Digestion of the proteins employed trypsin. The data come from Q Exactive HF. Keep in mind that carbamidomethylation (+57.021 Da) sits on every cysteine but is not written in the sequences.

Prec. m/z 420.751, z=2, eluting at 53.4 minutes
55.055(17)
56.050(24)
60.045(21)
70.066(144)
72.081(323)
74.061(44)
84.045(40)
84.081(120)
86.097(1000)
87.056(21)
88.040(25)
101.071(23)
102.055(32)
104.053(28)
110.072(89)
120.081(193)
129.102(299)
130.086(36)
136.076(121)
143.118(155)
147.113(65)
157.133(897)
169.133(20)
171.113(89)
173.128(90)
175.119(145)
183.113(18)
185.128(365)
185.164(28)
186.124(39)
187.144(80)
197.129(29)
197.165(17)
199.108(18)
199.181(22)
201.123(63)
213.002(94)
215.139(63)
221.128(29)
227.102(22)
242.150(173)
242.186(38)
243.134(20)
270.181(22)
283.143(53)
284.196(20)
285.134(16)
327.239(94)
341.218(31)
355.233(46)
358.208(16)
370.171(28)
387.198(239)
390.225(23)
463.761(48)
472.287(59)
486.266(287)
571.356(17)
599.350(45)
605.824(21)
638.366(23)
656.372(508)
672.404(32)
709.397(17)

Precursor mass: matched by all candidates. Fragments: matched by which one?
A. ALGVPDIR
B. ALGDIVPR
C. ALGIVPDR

C: ALGIVPDR. In terms of matched b and y ions, the counts are 6 for A, 5 for B and 8 for C.

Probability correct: 99%
Fragment annotation: 175.12 (y1); 387.20 (y3); 486.27 (y4); 599.35 (y5); 656.37 (y6); 185.13 (b2); 242.15 (b3); 355.23 (b4); 370.17 (y3-NH3); 638.37 (y6-H2O); 157.13 (a2); 327.24 (a4); 143.12 (int. LG-CO); 169.13 (int. VP-CO); 171.11 (int. LG); 197.13 (int. VP); 270.18 (int. GIV); 284.20 (int. LGI); 70.07 (immonium P); 72.08 (immonium V); 86.10 (immonium L/I); 88.04 (immonium D)